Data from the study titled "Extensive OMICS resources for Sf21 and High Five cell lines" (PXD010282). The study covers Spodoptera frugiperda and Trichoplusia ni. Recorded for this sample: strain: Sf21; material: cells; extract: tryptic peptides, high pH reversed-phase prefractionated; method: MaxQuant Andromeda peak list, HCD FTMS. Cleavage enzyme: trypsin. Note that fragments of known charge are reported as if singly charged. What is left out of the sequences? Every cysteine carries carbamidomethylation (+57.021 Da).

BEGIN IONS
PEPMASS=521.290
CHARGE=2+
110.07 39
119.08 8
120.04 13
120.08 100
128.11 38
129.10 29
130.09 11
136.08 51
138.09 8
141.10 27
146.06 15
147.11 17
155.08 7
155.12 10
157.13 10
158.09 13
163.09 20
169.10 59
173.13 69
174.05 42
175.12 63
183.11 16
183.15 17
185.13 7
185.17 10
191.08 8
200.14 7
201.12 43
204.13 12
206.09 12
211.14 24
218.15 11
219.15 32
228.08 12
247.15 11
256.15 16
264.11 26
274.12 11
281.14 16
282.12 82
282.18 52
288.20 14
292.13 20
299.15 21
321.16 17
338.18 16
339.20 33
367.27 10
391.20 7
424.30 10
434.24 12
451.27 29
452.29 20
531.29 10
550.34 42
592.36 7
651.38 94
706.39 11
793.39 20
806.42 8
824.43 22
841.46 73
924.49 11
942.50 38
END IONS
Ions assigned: y1 at 175.12; y2 at 338.18; y3 at 451.27; y4 at 550.34; y5 at 651.38; y6 at 841.46; y7 at 942.50; b2 at 201.12; b3 at 391.20; y1-NH3 at 158.09; y2-NH3 at 321.16; y3-NH3 at 434.24; y6-NH3 at 824.43; y7-H2O at 924.49; b2-H2O at 183.11; a2 at 173.13; immonium Y at 136.08
Putative IDs:
* VTW(kyn)TVLYR (confidence 0.90)
Modifications: oxidation to kynurenine on W3; Calculated mass: 1040.5655 Da; Explained intensity: 38%; Backbone bonds with an ion: 7 of 7; Precursor neutral mass: 1040.565 Da; Order not shown by the fragments: none